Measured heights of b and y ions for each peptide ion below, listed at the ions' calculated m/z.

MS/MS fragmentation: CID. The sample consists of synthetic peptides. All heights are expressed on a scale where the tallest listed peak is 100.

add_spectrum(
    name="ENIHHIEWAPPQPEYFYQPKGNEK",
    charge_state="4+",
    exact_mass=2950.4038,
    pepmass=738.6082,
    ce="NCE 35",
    ions={
    288.161: (8, "y5^2"),
    437.214: (1, "b7^2"),
    500.577: (2, "y12^3"),
    530.254: (2, "b8^2"),
    565.773: (15, "b9^2"),
    575.614: (2, "y14^3"),
    607.965: (100, "y15^3"),
    614.299: (3, "b10^2"),
    614.625: (3, "b15^3"),
    631.644: (3, "y16^3"),
    637.314: (2, "y10^2"),
    672.367: (4, "y6"),
    718.002: (2, "b17^3"),
    726.855: (4, "b12^2"),
    750.362: (6, "y12^2"),
    862.918: (16, "y14^2"),
    865.752: (2, "y21^3"),
    873.421: (3, "b7"),
    903.447: (2, "y22^3"),
    911.444: (38, "y15^2"),
    921.434: (1, "b15^2"),
    946.963: (1, "y16^2"),
    1040.002: (2, "y17^2"),
    1059.501: (1, "b8"),
    1130.538: (12, "b9")
}
)

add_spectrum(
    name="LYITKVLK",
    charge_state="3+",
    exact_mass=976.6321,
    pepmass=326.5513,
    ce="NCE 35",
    ions={
    147.113: (3, "y1"),
    180.136: (2, "y3^2"),
    244.184: (1, "y4^2"),
    260.197: (2, "y2"),
    277.155: (25, "b2"),
    294.708: (6, "y5^2"),
    310.194: (2, "b5^2"),
    351.250: (100, "y6^2"),
    359.265: (5, "y3"),
    390.239: (7, "b3"),
    416.271: (1, "b7^2"),
    432.781: (62, "y7^2"),
    487.360: (3, "y4"),
    588.408: (5, "y5")
}
)

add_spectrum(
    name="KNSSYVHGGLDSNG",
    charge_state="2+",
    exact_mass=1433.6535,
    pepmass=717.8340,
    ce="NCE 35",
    ions={
    243.145: (5, "b2"),
    277.114: (6, "y3"),
    330.177: (4, "b3"),
    392.141: (5, "y4"),
    408.704: (4, "b7^2"),
    417.209: (5, "b4"),
    428.201: (1, "y9^2"),
    437.214: (5, "b8^2"),
    465.725: (5, "b9^2"),
    505.225: (5, "y5"),
    522.267: (8, "b10^2"),
    553.249: (9, "y11^2"),
    562.247: (16, "y6"),
    580.273: (100, "b5"),
    596.765: (6, "y12^2"),
    619.268: (36, "y7"),
    623.297: (38, "b12^2"),
    653.787: (26, "y13^2"),
    679.341: (71, "b6"),
    680.318: (81, "b13^2"),
    756.327: (91, "y8"),
    816.400: (86, "b7"),
    855.396: (40, "y9"),
    873.421: (19, "b8"),
    930.443: (16, "b9"),
    1018.459: (11, "y10"),
    1043.527: (22, "b10"),
    1105.491: (9, "y11"),
    1158.554: (26, "b11"),
    1192.523: (20, "y12"),
    1245.586: (4, "b12"),
    1306.566: (32, "y13")
}
)

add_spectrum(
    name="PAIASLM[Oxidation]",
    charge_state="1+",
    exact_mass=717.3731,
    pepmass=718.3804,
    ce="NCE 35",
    ions={
    279.137: (13, "y2"),
    282.181: (43, "b3"),
    353.218: (60, "b4"),
    366.169: (17, "y3"),
    437.206: (66, "y4"),
    440.250: (62, "b5"),
    550.291: (72, "y5"),
    553.334: (100, "b6")
}
)